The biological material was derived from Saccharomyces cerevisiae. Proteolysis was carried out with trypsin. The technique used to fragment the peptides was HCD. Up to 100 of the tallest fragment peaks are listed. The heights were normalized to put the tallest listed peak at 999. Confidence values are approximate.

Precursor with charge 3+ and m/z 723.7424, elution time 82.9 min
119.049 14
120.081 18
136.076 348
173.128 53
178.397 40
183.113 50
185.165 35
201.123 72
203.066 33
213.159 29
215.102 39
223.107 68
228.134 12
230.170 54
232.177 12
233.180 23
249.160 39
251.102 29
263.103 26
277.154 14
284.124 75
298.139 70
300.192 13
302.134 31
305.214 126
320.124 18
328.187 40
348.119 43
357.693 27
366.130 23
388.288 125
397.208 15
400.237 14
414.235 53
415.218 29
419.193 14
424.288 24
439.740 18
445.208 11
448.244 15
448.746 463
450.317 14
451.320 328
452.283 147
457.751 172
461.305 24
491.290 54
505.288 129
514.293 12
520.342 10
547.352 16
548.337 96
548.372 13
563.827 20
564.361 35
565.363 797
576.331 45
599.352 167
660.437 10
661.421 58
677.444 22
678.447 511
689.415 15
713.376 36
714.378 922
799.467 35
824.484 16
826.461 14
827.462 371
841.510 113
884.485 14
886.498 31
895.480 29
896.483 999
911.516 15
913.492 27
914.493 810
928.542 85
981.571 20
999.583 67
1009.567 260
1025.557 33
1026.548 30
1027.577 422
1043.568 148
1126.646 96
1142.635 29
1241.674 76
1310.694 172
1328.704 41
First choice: (+304.21)-FFDISLVDSYLNK(+304.21)
Est. probability: 0.99
Modified residues: a TMTpro tag on the N-terminus and a TMTpro tag on K13 | Chemical formula: C90[13C]14H159N17[15N]4O28 | Calculated mass: 2168.2015 Da | Cleavages seen: 12 of 12 | Species: Saccharomyces cerevisiae | Precursor neutral mass: 2168.205 Da
Assignments: [(896.483, "b5-H2O"), (714.378, "b3"), (914.493, "b5"), (565.363, "y2"), (678.447, "y3"), (1027.577, "b6"), (827.462, "b4"), (136.076, "imm. Y"), (451.320, "y1"), (1009.567, "b6-H2O"), (1310.694, "b9-H2O"), (599.352, "b2"), (1043.568, "y6"), (452.283, "b1"), (305.214, "tag ion"), (841.510, "y4"), (548.337, "y2-NH3"), (1126.646, "b7"), (928.542, "y5"), (1241.674, "b8"), (284.124, "internal VDS-H2O"), (201.123, "internal IS"), (223.107, "internal SY-CO"), (999.583, "a6"), (661.421, "y3-NH3"), (173.128, "internal IS-CO"), (183.113, "internal IS-H2O"), (348.119, "internal DSY-H2O"), (1328.704, "b9"), (328.187, "internal LVD"), (215.102, "internal VD"), (249.160, "internal YL-CO"), (185.165, "internal LV-CO"), (799.467, "a4"), (1025.557, "y6-H2O"), (203.066, "internal DS"), (302.134, "internal VDS"), (886.498, "a5"), (1026.548, "y6-NH3"), (415.218, "internal SLVD"), (251.102, "internal SY"), (213.159, "internal LV"), (1142.635, "y7"), (263.103, "internal FD"), (424.288, "a1"), (366.130, "internal DSY"), (120.081, "imm. F"), (547.352, "y2-H2O"), (824.484, "y4-NH3"), (911.516, "y5-NH3"), (277.154, "internal YL"), (300.192, "internal SLV"), (228.134, "internal LN"), (660.437, "y3-H2O")]